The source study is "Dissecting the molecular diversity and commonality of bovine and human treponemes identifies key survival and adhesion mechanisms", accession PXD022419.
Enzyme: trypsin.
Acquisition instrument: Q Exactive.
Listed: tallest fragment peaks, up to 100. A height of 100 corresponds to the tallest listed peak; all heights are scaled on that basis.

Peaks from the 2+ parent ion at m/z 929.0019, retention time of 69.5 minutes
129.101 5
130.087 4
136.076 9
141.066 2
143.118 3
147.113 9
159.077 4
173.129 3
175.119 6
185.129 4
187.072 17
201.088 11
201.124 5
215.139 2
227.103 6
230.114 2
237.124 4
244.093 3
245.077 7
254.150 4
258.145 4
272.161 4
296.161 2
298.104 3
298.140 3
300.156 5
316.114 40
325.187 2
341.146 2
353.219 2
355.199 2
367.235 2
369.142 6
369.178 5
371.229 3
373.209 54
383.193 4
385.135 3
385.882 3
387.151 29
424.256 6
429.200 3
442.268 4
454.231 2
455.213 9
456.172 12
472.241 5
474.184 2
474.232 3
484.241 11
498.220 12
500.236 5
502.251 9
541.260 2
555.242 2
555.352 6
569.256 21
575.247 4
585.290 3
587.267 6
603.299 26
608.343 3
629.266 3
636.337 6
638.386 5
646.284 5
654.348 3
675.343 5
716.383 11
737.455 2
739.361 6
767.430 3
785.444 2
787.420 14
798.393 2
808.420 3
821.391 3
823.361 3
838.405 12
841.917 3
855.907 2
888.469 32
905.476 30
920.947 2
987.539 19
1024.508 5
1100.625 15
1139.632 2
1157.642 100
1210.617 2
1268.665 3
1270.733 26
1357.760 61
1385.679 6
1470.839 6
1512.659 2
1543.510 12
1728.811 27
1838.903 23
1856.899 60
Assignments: 147.11 y1, 373.21 y3, 502.25 y4, 603.30 y5, 716.38 y6, 787.42 y7, 888.47 y8, 987.54 y9, 1100.63 y10, 1157.64 y11, 1270.73 y12, 1357.76 y13, 1470.84 y14, 187.07 b2, 316.11 b3, 387.15 b4, 500.24 b5, 587.27 b6, 129.10 y1-H2O, 130.09 y1-NH3, 258.15 y2-H2O, 355.20 y3-H2O, 484.24 y4-H2O, 585.29 y5-H2O, 1139.63 y11-H2O, 298.10 b3-H2O, 369.14 b4-H2O, 569.26 b6-H2O, 739.36 b8-H2O, 159.08 a2, 472.24 a5, 173.13 int LS-CO, 185.13 int AL, 201.09 int EA, 201.12 int LS, 215.14 int IT, 227.10 int EP, 245.08 int DE, 254.15 int ALS-H2O, 272.16 int ALS, 371.23 int LSIG, 429.20 int DEAL
Peptide: ADEALSIGLVTAITEPEK
Assignment confidence: very strong, 99%
Mods: none
Chemical formula: C81H137N19O30
Calculated mass: 1855.9779 Da
Precursor error: +6.1 ppm
Explained intensity: 62%
Bonds covered: 15 of 17
From protein: 3-hydroxybutyryl-CoA dehydratase (crt, A0A0B7GTK2)
Neutral mass: 1855.989 Da
Residues whose order the peaks leave open: A1-D2, P16-E17